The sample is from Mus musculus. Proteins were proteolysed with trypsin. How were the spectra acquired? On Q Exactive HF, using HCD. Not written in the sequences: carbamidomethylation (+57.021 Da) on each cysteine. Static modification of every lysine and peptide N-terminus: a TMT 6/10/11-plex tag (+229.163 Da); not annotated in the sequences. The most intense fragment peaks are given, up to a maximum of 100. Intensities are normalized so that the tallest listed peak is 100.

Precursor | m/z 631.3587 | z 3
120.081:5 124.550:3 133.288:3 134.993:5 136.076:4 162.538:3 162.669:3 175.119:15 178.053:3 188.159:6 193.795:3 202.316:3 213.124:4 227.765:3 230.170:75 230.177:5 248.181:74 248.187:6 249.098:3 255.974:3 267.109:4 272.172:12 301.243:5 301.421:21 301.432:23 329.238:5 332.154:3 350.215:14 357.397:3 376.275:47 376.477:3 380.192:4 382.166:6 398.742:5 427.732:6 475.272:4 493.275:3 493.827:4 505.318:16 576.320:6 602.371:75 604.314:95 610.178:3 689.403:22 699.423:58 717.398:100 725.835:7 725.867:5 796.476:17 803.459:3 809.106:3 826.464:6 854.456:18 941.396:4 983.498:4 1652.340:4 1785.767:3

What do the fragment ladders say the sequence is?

For precursor m/z 631.3587 and charge 3+: neutral mass 1891.054 Da.

y series, C-terminal residue first, counted from water plus a proton (19.018):
y1 376.275: +357.257 = K(+229.16)
y2 505.318: +129.043 = E
y3 602.371: +97.053 = P
y4 699.423: +97.052 = P
y5 796.476: +97.053 = P
MH+ exceeds the last y ion by 1095.59, corresponding to a gap, left open

b series (read from the N-terminus; start 1.007, a proton):
b? 475.272: +474.265 = possibly M + N, after taking off the terminal +229.16 (order not shown)
b? 604.314: +129.042 = E
b? 717.398: +113.084 = L/I
b? 854.456: +137.058 = H
b? 983.498: +129.042 = E

From b 983.498, y 796.476 and the neutral mass: 113.09 = L/I

That gives [474.265 Da]ELHELPPPEK; these steps do not settle the rest. Mass does not tell L from I, so L stands for either.

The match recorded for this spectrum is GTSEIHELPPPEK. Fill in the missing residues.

Gap 474.265 -> (+229.16)-GTS (474.264)
Calculated mass 1891.046 Da; observed 1891.054 Da.

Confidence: very high, 99%
What each peak is: y1 = 376.28, y2 = 505.32, y3 = 602.37, y4 = 699.42, y4++ = 350.22, y5 = 796.48, y5++ = 398.74, b3 = 475.27, b4 = 604.31, b5 = 717.40, b6 = 854.46, b6++ = 427.73, b7 = 983.50, a4 = 576.32, a5 = 689.40, a6 = 826.46, internal HE-H2O = 249.10, internal HE = 267.11, internal EIH = 380.19, internal IHEL = 493.28, tag ion = 230.17